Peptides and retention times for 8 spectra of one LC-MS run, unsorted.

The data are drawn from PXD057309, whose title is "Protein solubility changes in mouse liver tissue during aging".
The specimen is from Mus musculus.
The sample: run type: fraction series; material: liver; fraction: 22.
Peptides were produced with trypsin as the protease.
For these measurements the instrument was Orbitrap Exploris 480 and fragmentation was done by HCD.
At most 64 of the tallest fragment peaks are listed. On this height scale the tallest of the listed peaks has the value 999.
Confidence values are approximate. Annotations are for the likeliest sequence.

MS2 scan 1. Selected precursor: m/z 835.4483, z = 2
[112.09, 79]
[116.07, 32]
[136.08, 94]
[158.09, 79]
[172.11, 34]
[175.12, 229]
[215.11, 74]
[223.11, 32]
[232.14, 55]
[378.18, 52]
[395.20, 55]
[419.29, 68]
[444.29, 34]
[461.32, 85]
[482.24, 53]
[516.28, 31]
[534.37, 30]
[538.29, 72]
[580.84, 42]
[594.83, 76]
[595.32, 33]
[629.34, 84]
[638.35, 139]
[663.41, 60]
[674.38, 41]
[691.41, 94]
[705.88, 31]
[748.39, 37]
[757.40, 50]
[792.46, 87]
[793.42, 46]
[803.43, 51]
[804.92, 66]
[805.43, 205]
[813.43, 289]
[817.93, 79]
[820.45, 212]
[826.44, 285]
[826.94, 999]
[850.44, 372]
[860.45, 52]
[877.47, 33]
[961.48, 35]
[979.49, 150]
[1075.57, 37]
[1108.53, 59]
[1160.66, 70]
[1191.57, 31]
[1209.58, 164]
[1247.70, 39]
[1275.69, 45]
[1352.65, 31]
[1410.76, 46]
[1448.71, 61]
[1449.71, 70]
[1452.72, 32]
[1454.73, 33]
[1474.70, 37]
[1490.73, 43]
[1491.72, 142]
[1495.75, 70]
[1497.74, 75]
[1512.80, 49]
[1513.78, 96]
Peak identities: 175.12 y1 +R, 232.14 y2 +G, 395.20 y3 +Y, 482.24 y4 +S, 595.32 y5 +L, 793.42 y7 +PT, 850.44 y8 +G, 979.49 y9 +E, 1108.53 y10 +E, 1209.58 y11 +T, 461.32 b1 +(tmtpro)-R, 691.41 b3 +TE, 820.45 b4 +E, 877.47 b5 +G, 1075.57 b7 +PT, 538.29 b7++, 594.83 b8++ +L, 1275.69 b9 +S, 638.35 b9++, 748.39 b11++ +YG, 158.09 y1-NH3, 215.11 y2-NH3, 378.18 y3-NH3, 961.48 y9-H2O, 1191.57 y11-H2O, 674.38 b3-NH3, 803.43 b4-NH3, 860.45 b5-NH3, 629.34 b9-H2O++, 534.37 a2, 663.41 a3, 792.46 a4, 1247.70 a9, 826.44 prec-H2O++, 826.94 prec-NH3++, 112.09 imm. R-NH3, 136.08 imm. Y
Candidates:
#1 (tmtpro)-RTEEGPTLSYGR (confident)
Elution time: 12.1 minutes

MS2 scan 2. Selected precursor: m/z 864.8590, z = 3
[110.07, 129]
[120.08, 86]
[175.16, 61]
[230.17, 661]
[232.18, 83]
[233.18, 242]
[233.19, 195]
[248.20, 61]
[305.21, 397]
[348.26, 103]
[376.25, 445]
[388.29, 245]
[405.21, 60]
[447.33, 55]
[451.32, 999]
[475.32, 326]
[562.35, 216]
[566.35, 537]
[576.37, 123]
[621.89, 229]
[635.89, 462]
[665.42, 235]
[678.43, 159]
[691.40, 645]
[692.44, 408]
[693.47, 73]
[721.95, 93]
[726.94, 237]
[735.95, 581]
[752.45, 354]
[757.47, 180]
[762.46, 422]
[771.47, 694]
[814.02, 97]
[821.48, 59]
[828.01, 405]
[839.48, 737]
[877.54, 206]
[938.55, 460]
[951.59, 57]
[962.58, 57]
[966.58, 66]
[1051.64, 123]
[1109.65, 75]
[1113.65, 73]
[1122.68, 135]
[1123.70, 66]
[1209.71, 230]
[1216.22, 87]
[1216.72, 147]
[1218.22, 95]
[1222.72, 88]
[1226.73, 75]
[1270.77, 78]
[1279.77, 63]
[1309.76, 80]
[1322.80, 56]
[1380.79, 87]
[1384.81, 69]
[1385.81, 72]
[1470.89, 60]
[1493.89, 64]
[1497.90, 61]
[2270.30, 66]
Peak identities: 451.32 y1 +K(tmtpro), 566.35 y2 +D, 665.42 y3 +V, 752.45 y4 +S, 839.48 y5 +S, 938.55 y6 +V, 1051.64 y7 +I, 1122.68 y8 +A, 1209.71 y9 +S, 1322.80 y10 +L, 951.59 y12++ +K(tmtpro)F, 376.25 b1 +(tmtpro)-A, 475.32 b2 +V, 576.37 b3 +T, 691.40 b4 +D, 1123.70 b5 +K(tmtpro), 562.35 b5++, 1270.77 b6 +F, 635.89 b6++, 692.44 b7++ +L, 1470.89 b8 +S, 735.95 b8++, 771.47 b9++ +A, 828.01 b10++ +I, 877.54 b11++ +V, 821.48 y5-H2O, 726.94 b8-H2O++, 762.46 b9-H2O++, 348.26 a1, 447.33 a2, 693.47 int(K(tmtpro)FL), 120.08 imm. F, 305.21 cleaved tag
Candidates:
#1 (tmtpro)-AVTDK(tmtpro)FLSAIVSSVDK(tmtpro) (confident)
Elution time: 90.8 minutes

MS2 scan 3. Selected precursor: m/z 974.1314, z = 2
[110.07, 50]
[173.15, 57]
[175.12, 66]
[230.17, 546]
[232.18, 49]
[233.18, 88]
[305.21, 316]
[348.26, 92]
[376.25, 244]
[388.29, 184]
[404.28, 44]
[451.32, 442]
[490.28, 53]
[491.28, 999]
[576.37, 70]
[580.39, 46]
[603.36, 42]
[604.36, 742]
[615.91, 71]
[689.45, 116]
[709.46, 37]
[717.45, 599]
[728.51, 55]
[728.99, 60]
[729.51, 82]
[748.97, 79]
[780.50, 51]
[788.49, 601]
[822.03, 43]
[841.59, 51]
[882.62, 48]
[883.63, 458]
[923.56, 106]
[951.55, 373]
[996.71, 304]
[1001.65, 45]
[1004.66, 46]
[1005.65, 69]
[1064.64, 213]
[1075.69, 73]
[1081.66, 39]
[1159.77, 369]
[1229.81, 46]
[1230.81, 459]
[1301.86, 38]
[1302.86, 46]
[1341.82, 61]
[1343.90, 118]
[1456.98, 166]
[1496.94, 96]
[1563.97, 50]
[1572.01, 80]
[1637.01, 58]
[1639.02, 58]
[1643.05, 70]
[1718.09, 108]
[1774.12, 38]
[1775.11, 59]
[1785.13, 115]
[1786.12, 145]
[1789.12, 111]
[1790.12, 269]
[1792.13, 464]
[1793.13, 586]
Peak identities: 451.32 y1 +K(tmtpro), 883.63 y2 +K(tmtpro), 996.71 y3 +L, 1159.77 y4 +Y, 580.39 y4++, 1230.81 y5 +A, 615.91 y5++, 1343.90 y6 +I, 1456.98 y7 +L, 728.99 y7++, 1572.01 y8 +D, 376.25 b1 +(tmtpro)-A, 491.28 b2 +D, 604.36 b3 +L, 717.45 b4 +I, 788.49 b5 +A, 951.55 b6 +Y, 1064.64 b7 +L, 1496.94 b8 +K(tmtpro), 748.97 b8++, 348.26 a1, 576.37 a3, 689.45 a4, 923.56 a6, 709.46 int(YLK(tmtpro)), 780.50 int(AYLK(tmtpro)), 305.21 cleaved tag
Candidates:
#1 (tmtpro)-ADLIAYLK(tmtpro)K(tmtpro) (confident)
Elution time: 68.3 minutes

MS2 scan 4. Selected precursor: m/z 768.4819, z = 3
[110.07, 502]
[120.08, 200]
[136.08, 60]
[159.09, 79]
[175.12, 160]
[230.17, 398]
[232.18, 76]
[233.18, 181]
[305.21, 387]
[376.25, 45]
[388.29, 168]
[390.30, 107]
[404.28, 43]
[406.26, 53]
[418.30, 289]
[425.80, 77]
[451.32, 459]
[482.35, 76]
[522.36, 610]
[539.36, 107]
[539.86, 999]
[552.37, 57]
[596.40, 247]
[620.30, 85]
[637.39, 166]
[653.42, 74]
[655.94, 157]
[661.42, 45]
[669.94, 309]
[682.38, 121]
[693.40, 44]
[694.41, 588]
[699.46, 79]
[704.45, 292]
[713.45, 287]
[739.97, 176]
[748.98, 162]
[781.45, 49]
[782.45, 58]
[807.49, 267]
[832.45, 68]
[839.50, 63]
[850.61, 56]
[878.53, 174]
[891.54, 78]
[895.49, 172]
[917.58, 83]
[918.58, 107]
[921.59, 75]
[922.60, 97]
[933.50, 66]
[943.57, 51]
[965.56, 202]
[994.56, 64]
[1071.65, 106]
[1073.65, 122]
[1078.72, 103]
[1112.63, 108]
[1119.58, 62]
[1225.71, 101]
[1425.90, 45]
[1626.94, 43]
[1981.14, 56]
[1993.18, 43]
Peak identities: 451.32 y1 +K(tmtpro), 522.36 y2 +A, 637.39 y3 +D, 694.41 y4 +G, 807.49 y5 +L, 878.53 y6 +A, 965.56 y7 +S, 1112.63 y8 +F, 1225.71 y9 +L, 943.57 y12++ +K(tmtpro)LD, 418.30 b1 +(tmtpro)-I, 850.61 b2 +K(tmtpro), 425.80 b2++, 482.35 b3++ +L, 1078.72 b4 +D, 539.86 b4++, 596.40 b5++ +L, 669.94 b6++ +F, 1425.90 b7 +S, 713.45 b7++, 748.98 b8++ +A, 891.54 b11++ +LGD, 661.42 b6-NH3++, 704.45 b7-H2O++, 739.97 b8-H2O++, 390.30 a1, 120.08 imm. F, 305.21 cleaved tag
Candidates:
#1 (tmtpro)-IK(tmtpro)LDLFSALGDAK(tmtpro) (confident)
Elution time: 85.6 minutes

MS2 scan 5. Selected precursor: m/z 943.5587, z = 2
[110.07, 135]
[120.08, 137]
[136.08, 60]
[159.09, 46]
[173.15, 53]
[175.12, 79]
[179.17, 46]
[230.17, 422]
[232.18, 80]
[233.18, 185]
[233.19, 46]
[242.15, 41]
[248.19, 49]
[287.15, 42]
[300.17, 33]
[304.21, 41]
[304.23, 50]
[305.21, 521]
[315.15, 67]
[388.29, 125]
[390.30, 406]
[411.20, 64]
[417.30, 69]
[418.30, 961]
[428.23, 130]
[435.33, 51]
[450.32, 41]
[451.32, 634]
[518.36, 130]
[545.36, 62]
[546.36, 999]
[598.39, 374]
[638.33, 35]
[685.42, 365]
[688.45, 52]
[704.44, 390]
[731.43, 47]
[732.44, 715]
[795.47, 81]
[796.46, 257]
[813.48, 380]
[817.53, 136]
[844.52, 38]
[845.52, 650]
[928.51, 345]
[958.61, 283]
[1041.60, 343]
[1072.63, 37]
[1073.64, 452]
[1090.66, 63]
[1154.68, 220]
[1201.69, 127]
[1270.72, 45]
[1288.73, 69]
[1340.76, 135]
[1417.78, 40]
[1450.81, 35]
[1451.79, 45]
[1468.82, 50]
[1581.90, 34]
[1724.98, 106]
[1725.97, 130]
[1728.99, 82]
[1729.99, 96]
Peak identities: 451.32 y1 +K(tmtpro), 598.39 y2 +F, 685.42 y3 +S, 813.48 y4 +Q, 928.51 y5 +D, 1041.60 y6 +L, 1154.68 y7 +L, 1340.76 y8 +W, 1468.82 y9 +Q, 418.30 b1 +(tmtpro)-L, 546.36 b2 +Q, 732.44 b3 +W, 845.52 b4 +L, 958.61 b5 +L, 1073.64 b6 +D, 1201.69 b7 +Q, 1288.73 b8 +S, 795.47 y4-H2O, 796.46 y4-NH3, 1450.81 y9-H2O, 1451.79 y9-NH3, 1270.72 b8-H2O, 1417.78 b9-H2O, 390.30 a1, 518.36 a2, 704.44 a3, 817.53 a4, 287.15 int(QW-CO), 300.17 int(WL), 315.15 int(QW), 428.23 int(QWL), 120.08 imm. F, 159.09 imm. W, 305.21 cleaved tag
Candidates:
#1 (tmtpro)-LQWLLDQSFK(tmtpro) (confident)
Elution time: 90.1 minutes

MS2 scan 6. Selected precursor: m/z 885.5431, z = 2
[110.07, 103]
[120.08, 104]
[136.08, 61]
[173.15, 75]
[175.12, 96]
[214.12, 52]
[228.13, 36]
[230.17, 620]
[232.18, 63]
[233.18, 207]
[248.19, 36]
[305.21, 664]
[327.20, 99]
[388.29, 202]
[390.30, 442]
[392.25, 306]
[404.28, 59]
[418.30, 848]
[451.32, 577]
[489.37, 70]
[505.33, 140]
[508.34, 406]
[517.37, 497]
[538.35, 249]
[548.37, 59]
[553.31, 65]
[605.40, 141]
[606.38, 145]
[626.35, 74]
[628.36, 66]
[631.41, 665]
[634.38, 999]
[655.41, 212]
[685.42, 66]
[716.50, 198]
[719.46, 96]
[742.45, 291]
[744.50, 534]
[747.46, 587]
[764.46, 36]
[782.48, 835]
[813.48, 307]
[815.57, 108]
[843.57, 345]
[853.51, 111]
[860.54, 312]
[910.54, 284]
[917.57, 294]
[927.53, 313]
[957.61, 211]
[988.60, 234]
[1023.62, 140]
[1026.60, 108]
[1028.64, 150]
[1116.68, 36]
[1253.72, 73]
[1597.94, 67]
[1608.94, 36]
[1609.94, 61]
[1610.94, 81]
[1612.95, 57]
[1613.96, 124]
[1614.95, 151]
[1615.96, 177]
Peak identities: 451.32 y1 +K(tmtpro), 508.34 y2 +G, 655.41 y3 +F, 742.45 y4 +S, 813.48 y5 +A, 927.53 y6 +N, 1026.60 y7 +V, 1253.72 y9 +NL, 418.30 b1 +(tmtpro)-L, 517.37 b2 +V, 631.41 b3 +N, 744.50 b4 +L, 843.57 b5 +V, 957.61 b6 +N, 1028.64 b7 +A, 390.30 a1, 489.37 a2, 716.50 a4, 815.57 a5, 214.12 int(VN), 228.13 int(NL), 327.20 int(VNL), 120.08 imm. F, 305.21 cleaved tag
Candidates:
#1 (tmtpro)-LVNLVNASFGK(tmtpro) (confident)
Elution time: 71.0 minutes

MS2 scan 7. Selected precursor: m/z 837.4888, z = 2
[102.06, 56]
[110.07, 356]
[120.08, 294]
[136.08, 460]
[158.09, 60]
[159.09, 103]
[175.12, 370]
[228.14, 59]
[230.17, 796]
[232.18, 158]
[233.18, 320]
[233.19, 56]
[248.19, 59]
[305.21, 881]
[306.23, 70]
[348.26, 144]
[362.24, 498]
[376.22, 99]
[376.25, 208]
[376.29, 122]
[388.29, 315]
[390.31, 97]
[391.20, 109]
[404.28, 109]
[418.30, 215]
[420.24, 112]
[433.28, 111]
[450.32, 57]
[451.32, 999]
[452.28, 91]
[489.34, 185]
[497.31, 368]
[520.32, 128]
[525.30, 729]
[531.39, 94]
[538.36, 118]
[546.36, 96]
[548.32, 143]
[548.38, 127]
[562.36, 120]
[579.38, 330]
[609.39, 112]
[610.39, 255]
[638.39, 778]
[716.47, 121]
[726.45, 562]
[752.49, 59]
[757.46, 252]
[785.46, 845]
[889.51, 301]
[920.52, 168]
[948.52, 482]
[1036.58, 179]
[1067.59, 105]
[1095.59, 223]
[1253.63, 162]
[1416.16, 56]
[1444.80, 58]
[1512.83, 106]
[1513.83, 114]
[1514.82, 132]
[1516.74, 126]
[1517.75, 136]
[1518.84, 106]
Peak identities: 451.32 y1 +K(tmtpro), 579.38 y2 +Q, 726.45 y3 +F, 889.51 y4 +Y, 1036.58 y5 +F, 362.24 b1 +(tmtpro)-G, 525.30 b2 +Y, 638.39 b3 +L, 785.46 b4 +F, 948.52 b5 +Y, 1095.59 b6 +F, 562.36 y2-NH3, 497.31 a2, 610.39 a3, 757.46 a4, 920.52 a5, 1067.59 a6, 120.08 imm. F, 136.08 imm. Y, 305.21 cleaved tag
Candidates:
#1 (tmtpro)-GYLFYFQK(tmtpro) (confident)
Elution time: 67.6 minutes

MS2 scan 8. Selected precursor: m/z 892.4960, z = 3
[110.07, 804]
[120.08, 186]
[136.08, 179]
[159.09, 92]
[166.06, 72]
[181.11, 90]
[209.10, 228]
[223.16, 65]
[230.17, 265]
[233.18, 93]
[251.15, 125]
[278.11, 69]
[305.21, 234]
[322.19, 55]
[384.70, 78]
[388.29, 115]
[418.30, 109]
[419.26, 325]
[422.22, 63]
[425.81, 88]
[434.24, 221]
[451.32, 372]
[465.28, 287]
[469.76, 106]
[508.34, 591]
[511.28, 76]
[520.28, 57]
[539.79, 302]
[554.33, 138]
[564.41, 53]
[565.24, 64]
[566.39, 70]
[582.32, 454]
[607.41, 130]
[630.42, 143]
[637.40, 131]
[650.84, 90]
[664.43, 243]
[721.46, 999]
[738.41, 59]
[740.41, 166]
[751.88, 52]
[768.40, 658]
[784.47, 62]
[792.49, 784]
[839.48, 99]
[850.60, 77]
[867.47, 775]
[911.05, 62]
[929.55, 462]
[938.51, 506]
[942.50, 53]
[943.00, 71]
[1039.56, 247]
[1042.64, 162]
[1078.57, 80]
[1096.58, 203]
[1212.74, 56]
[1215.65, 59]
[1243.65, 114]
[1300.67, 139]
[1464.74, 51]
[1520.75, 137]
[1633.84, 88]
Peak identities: 451.32 y1 +K(tmtpro), 508.34 y2 +G, 607.41 y3 +V, 664.43 y4 +G, 721.46 y5 +G, 792.49 y6 +A, 929.55 y7 +H, 465.28 y7++, 1042.64 y8 +I, 1212.74 y10 +GI, 419.26 b1 +(tmtpro)-N, 582.32 b2 +Y, 768.40 b3 +W, 867.47 b4 +V, 938.51 b5 +A, 1039.56 b6 +T, 1096.58 b7 +G, 1243.65 b8 +F, 1300.67 b9 +G, 1520.75 b11 +YG, 1633.84 b12 +I, 942.50 b14++ +IH, 1078.57 b7-H2O, 554.33 a2, 740.41 a3, 839.48 a4, 1215.65 a8, 181.11 int(HA-CO), 209.10 int(HA), 223.16 int(IH-CO), 251.15 int(IH), 278.11 int(GYG), 322.19 int(IHA), 110.07 imm. H, 120.08 imm. F, 136.08 imm. Y, 159.09 imm. W, 305.21 cleaved tag, 943.00 b14++ isotope
Candidates:
#1 (tmtpro)-NYWVATGFGYGIIHAGGVGK(tmtpro) (confident)
Elution time: 74.8 minutes